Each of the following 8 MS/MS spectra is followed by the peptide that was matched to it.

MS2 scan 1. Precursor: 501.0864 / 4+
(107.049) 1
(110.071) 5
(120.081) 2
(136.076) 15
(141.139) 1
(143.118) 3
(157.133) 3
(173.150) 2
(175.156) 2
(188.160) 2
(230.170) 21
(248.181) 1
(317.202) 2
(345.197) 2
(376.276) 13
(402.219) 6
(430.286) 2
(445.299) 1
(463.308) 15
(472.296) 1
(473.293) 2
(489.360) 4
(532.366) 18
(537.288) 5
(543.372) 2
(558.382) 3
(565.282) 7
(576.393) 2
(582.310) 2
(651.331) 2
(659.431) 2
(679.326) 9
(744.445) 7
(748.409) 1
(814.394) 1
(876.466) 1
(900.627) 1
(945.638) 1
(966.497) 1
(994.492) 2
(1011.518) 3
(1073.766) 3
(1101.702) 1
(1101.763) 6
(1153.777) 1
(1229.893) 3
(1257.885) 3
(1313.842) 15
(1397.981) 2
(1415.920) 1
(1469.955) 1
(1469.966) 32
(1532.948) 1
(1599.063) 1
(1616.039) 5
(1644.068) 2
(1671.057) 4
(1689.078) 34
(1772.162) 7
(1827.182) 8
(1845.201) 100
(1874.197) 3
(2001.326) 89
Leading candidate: [TMT6plex]-SLLK[TMT6plex]K[TMT6plex]PDGVK[TMT6plex]
Estimated confidence: 0.99
Mods: a TMT 6/10/11-plex tag on the N-terminus, a TMT 6/10/11-plex tag on K4, a TMT 6/10/11-plex tag on K5 and a TMT 6/10/11-plex tag on K10
Molecular formula: C81[13C]16H169N17[15N]4O22
Mass error: -0.2 ppm
Matched intensity: 39%
Bonds covered: 7 of 9
Assigned peaks:
- tag ion, 230.170
- b1, 317.202
- y1, 376.276
- b2, 430.286
- y3, 532.366
- b3, 543.372
- y5, 744.445
- b4, 900.627
- y6, 1101.702
- a5, 1229.893
- b5, 1257.885
- b7, 1469.966
- precursor, 2001.326

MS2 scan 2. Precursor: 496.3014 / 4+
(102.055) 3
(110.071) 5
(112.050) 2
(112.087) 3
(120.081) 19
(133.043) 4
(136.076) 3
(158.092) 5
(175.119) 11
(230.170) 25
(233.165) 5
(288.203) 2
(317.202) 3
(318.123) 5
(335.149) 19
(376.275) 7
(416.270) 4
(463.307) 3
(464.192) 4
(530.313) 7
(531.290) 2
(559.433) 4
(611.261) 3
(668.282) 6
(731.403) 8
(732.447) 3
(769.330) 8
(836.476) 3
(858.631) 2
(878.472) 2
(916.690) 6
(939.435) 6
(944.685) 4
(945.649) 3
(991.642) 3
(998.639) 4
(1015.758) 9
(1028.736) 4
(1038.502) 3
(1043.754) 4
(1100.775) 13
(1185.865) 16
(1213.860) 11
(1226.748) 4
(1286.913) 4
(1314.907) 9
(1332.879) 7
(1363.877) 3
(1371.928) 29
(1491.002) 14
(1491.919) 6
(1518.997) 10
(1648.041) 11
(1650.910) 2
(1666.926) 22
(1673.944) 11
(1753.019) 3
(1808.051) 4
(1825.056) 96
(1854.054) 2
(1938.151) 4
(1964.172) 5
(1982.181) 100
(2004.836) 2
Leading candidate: [TMT6plex]-K[TMT6plex]K[TMT6plex]VGLTGFEC[Carbamidomethyl]R
Estimated confidence: 0.99
Mods: a TMT 6/10/11-plex tag on the N-terminus, a TMT 6/10/11-plex tag on K1, a TMT 6/10/11-plex tag on K2 and carbamidomethylation on C10
Molecular formula: C80[13C]12H155N20[15N]3O22S
Mass error: +0.7 ppm
Matched intensity: 60%
Bonds covered: 9 of 10
Assigned peaks:
- immonium E, 102.055
- immonium R-17, 112.087
- immonium F, 120.081
- immonium C(cam), 133.043
- y1-17, 158.092
- y1, 175.119
- tag ion, 230.170
- y2-17, 318.123
- y2, 335.149
- y3, 464.192
- a1, 559.433
- y4, 611.261
- y5, 668.282
- y6, 769.330
- a2, 916.690
- y8, 939.435
- b2, 944.685
- a3, 1015.758
- y9, 1038.502
- b3, 1043.754
- b4, 1100.775
- a5, 1185.865
- b5, 1213.860
- a6, 1286.913
- b6, 1314.907
- b7, 1371.928
- a8, 1491.002
- b8, 1518.997
- b9, 1648.041
- precursor, 1982.181

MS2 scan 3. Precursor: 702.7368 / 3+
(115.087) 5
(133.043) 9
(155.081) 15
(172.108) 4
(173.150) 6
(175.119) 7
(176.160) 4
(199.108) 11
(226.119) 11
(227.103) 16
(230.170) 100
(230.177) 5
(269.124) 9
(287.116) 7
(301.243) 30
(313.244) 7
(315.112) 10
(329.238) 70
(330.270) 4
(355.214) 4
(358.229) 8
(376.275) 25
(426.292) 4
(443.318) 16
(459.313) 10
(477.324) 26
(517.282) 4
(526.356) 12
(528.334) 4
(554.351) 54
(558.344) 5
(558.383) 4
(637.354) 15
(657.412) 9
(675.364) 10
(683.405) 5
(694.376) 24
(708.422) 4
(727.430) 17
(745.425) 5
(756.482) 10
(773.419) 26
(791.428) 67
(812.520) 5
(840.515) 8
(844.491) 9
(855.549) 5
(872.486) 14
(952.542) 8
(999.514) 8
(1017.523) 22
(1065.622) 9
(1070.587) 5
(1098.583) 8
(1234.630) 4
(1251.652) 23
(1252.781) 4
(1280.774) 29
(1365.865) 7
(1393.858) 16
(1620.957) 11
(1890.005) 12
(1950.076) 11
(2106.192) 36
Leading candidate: [TMT6plex]-QLSVVVPSYNEEK[TMT6plex]R
Estimated confidence: 0.90
Mods: a TMT 6/10/11-plex tag on the N-terminus and a TMT 6/10/11-plex tag on K13
Molecular formula: C88[13C]8H158N22[15N]2O28
Mass error: -0.0 ppm
Matched intensity: 23%
Bonds covered: 6 of 13
Assigned peaks:
- y1, 175.119
- tag ion, 230.170
- b1, 358.229
- a2, 443.318
- b3, 558.344
- b4, 657.412
- b5, 756.482
- b6, 855.549
- y8-17, 1234.630
- y8, 1251.652
- precursor, 2106.192

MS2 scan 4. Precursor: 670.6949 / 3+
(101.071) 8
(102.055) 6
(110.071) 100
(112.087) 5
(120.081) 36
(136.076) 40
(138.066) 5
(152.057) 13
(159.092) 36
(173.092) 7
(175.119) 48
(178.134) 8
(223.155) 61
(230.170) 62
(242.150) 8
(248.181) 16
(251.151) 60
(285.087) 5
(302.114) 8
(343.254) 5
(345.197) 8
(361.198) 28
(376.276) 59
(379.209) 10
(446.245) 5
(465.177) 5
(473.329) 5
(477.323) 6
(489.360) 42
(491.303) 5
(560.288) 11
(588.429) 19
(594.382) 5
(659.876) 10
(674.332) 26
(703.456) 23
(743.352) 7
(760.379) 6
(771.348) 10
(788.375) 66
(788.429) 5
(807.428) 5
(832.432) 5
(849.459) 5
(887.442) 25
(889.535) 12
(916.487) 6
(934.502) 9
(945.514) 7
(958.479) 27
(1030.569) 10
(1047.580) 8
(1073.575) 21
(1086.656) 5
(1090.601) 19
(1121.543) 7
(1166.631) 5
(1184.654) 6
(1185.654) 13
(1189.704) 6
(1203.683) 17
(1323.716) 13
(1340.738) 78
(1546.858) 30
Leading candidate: [TMT6plex]-DTNNNVAYWDVLK[TMT6plex]
Estimated confidence: 0.99
Mods: a TMT 6/10/11-plex tag on the N-terminus and a TMT 6/10/11-plex tag on K13
Molecular formula: C85[13C]8H142N20[15N]2O27
Mass error: +0.2 ppm
Matched intensity: 40%
Bonds covered: 12 of 12
Assigned peaks:
- immonium Y, 136.076
- immonium W, 159.092
- tag ion, 230.170
- b1, 345.197
- y1, 376.276
- b2, 446.245
- int. YWD, 465.177
- y2, 489.360
- b3, 560.288
- y3, 588.429
- y9-18^2, 659.876
- b4, 674.332
- y4, 703.456
- a5, 760.379
- b5-17, 771.348
- b5, 788.375
- b6, 887.442
- y5, 889.535
- b7, 958.479
- b8, 1121.543

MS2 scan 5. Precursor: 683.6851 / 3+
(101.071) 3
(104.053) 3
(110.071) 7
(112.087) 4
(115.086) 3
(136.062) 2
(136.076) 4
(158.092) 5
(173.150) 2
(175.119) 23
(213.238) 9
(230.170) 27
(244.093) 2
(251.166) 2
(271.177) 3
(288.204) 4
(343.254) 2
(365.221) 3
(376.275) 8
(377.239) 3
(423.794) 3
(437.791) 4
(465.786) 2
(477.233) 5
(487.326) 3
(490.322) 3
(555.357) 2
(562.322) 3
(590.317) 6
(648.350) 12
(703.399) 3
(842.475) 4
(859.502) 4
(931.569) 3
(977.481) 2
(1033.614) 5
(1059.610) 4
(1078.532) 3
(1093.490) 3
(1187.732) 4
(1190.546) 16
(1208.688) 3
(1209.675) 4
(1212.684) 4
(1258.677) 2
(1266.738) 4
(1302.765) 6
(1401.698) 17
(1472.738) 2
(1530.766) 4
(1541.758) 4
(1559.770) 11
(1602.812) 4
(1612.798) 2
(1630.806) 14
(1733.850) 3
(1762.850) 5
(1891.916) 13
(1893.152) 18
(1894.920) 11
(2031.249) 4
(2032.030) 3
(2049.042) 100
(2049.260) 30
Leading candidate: [TMT6plex]-SC[Carbamidomethyl]ILRPGGSEDASAMLR
Estimated confidence: 0.99
Mods: a TMT 6/10/11-plex tag on the N-terminus and carbamidomethylation on C2
Molecular formula: C81[13C]4H146N25[15N]O28S2
Mass error: -0.5 ppm
Matched intensity: 58%
Bonds covered: 11 of 16
Assigned peaks:
- immonium M, 104.053
- immonium R-17, 112.087
- y1-17, 158.092
- y1, 175.119
- tag ion, 230.170
- y2-17, 271.177
- y2, 288.204
- b2, 477.233
- a3, 562.322
- b3, 590.317
- y6, 648.350
- b4, 703.399
- b5-17, 842.475
- b5, 859.502
- y11, 1093.490
- y12, 1190.546
- b11, 1401.698
- b12, 1472.738
- b13-18, 1541.758
- b13, 1559.770
- a14, 1602.812
- b14-18, 1612.798
- b14, 1630.806
- precursor, 2049.042

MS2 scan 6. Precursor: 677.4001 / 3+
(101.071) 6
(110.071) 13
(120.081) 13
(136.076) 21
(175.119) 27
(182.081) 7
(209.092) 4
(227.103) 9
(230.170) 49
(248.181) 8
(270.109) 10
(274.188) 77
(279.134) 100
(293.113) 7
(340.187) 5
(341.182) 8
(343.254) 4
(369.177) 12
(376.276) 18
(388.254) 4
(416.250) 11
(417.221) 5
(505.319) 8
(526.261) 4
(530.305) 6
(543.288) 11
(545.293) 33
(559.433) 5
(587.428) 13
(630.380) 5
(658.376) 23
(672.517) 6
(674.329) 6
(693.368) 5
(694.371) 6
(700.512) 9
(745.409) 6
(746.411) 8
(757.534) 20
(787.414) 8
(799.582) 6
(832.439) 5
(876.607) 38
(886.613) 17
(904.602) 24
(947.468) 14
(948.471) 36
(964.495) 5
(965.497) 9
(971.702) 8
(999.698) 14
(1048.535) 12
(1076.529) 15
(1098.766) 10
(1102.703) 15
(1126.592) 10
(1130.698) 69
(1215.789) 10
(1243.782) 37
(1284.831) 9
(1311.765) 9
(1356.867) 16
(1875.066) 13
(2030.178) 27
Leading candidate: [TMT6plex]-K[TMT6plex]LGFPEIIMPGDVR
Estimated confidence: 0.99
Mods: a TMT 6/10/11-plex tag on the N-terminus and a TMT 6/10/11-plex tag on K1
Molecular formula: C88[13C]8H158N20[15N]2O23S
Mass error: -0.8 ppm
Matched intensity: 51%
Bonds covered: 10 of 13
Assigned peaks:
- immonium F, 120.081
- y1, 175.119
- tag ion, 230.170
- int. PGD, 270.109
- y2, 274.188
- int. PEI, 340.187
- int. PGDV, 369.177
- y5-17, 526.261
- y5, 543.288
- a1, 559.433
- b1, 587.428
- a2, 672.517
- y6, 674.329
- b2, 700.512
- b3, 757.534
- y7, 787.414
- a4, 876.607
- b4, 904.602
- a6, 1102.703
- y10, 1126.592
- b6, 1130.698
- a7, 1215.789
- b7, 1243.782
- b8, 1356.867
- precursor, 2030.178

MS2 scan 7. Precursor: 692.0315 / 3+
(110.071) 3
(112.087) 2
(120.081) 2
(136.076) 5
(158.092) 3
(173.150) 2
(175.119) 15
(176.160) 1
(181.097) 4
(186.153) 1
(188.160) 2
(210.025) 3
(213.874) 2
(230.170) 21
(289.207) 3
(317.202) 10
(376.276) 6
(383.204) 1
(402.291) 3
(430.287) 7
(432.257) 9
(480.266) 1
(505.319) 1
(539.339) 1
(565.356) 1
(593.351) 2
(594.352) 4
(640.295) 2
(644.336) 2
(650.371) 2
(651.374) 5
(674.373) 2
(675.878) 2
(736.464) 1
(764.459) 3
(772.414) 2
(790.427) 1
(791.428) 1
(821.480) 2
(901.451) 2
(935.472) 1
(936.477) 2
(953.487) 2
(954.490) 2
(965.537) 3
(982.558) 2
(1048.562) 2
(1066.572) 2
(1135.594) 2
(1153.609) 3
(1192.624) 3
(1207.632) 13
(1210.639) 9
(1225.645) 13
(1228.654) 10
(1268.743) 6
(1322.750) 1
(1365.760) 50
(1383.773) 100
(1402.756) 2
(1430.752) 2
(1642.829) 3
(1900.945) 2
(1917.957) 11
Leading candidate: [TMT6plex]-SYC[Carbamidomethyl]FTANK[TMT6plex]PDGSIR
Estimated confidence: 0.90
Mods: a TMT 6/10/11-plex tag on the N-terminus, carbamidomethylation on C3 and a TMT 6/10/11-plex tag on K8
Molecular formula: C85[13C]8H146N22[15N]2O27S
Mass error: +0.4 ppm
Matched intensity: 21%
Bonds covered: 6 of 13
Assigned peaks:
- immonium R-17, 112.087
- immonium F, 120.081
- immonium Y, 136.076
- y1-17, 158.092
- y1, 175.119
- tag ion, 230.170
- a1, 289.207
- b1, 317.202
- y4, 432.257
- b2, 480.266
- b3, 640.295
- y6, 644.336
- a8, 1402.756
- b8, 1430.752
- b10, 1642.829

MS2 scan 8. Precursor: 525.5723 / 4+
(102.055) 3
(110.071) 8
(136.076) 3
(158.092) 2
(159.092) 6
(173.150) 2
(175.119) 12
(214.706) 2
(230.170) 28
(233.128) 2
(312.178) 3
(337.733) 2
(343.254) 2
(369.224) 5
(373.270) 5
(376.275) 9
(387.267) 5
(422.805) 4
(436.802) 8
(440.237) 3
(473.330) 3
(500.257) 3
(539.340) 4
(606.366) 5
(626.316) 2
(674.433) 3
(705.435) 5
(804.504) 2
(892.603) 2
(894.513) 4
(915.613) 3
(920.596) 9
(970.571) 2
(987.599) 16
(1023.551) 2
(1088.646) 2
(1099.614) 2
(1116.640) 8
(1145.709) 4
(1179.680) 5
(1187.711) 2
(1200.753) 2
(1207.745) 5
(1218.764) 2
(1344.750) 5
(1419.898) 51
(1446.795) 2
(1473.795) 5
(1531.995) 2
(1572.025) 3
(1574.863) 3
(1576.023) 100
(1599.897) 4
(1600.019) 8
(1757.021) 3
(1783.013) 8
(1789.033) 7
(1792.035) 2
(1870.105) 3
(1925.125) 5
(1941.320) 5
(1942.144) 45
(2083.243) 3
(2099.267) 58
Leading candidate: [TMT6plex]-IGYK[TMT6plex]PQPK[TMT6plex]PNNR
Estimated confidence: 0.90
Mods: a TMT 6/10/11-plex tag on the N-terminus, a TMT 6/10/11-plex tag on K4 and a TMT 6/10/11-plex tag on K8
Molecular formula: C87[13C]12H162N23[15N]3O23
Mass error: -0.9 ppm
Matched intensity: 27%
Bonds covered: 5 of 11
Assigned peaks:
- immonium Y, 136.076
- y1-17, 158.092
- y1, 175.119
- tag ion, 230.170
- b1, 343.254
- y4, 500.257
- a4, 892.603
- b4, 920.596
- b6, 1145.709
- y8, 1179.680
- a8, 1572.025
- b8, 1600.019
- y11, 1757.021
- precursor, 2099.267

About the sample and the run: Species: Homo sapiens. Digestion enzyme: trypsin. Instrument: Q Exactive HF-X. Fragment peaks have been charge-reduced to 1+ wherever their charge could be determined.